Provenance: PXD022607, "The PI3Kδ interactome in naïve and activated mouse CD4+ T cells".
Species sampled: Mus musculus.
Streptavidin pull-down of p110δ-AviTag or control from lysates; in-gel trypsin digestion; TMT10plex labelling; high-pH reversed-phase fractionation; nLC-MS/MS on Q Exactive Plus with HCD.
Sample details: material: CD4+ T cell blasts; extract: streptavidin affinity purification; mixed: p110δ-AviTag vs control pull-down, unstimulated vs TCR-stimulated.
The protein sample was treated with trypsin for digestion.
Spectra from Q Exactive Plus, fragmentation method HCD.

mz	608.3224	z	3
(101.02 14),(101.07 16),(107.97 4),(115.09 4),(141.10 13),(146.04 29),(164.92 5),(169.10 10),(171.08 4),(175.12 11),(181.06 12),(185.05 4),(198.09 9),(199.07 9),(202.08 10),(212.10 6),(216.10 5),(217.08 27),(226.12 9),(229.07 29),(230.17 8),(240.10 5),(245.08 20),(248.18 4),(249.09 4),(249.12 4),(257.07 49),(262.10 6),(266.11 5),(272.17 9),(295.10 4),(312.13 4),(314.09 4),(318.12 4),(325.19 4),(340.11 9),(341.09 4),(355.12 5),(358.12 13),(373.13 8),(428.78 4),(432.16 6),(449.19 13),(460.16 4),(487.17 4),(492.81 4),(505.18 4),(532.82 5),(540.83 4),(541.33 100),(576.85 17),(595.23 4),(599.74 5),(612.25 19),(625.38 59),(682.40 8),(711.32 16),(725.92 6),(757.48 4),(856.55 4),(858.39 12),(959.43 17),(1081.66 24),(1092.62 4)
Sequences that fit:
- DEQSNPAPQVQK(tmt)PR 99%
Modified residues: a TMT 6/10/11-plex tag on K12
Elemental formula: C74[13C]4H128N23[15N]O26
Monoisotopic mass: 1821.9536 Da
Mass error: -4.5 ppm
Intensity explained: 55%
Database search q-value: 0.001
Ion assignments:
(101.02 14) unknown,(101.07 16) imm. Q,(107.97 4) unknown,(115.09 4) unknown,(141.10 13) int. PA-CO,(146.04 29) unknown,(164.92 5) unknown,(169.10 10) int. PA,(171.08 4) unknown,(175.12 11) y1+,(181.06 12) unknown,(185.05 4) unknown,(198.09 9) int. QS-H2O,(199.07 9) unknown,(202.08 10) int. SN,(212.10 6) int. NP,(216.10 5) int. QS,(217.08 27) a2+,(226.12 9) int. PQ,(229.07 29) unknown,(230.17 8) tag ion,(240.10 5) unknown,(245.08 20) b2+,(248.18 4) unknown,(249.09 4) unknown,(249.12 4) unknown,(257.07 49) unknown,(262.10 6) unknown,(266.11 5) unknown,(272.17 9) y2+,(295.10 4) unknown,(312.13 4) unknown,(314.09 4) unknown,(318.12 4) unknown,(325.19 4) int. PQV,(340.11 9) unknown,(341.09 4) unknown,(355.12 5) b3-H2O+,(358.12 13) unknown,(373.13 8) b3+,(428.78 4) y5++,(432.16 6) unknown,(449.19 13) unknown,(460.16 4) b4+,(487.17 4) unknown,(492.81 4) y6++,(505.18 4) unknown,(532.82 5) y7-NH3++,(540.83 4) unknown,(541.33 100) y7++,(576.85 17) y8++,(595.23 4) unknown,(599.74 5) unknown,(612.25 19) unknown,(625.38 59) y9++,(682.40 8) y10++,(711.32 16) unknown,(725.92 6) y11++,(757.48 4) y4+,(856.55 4) y5+,(858.39 12) unknown,(959.43 17) unknown,(1081.66 24) y7+,(1092.62 4) unknown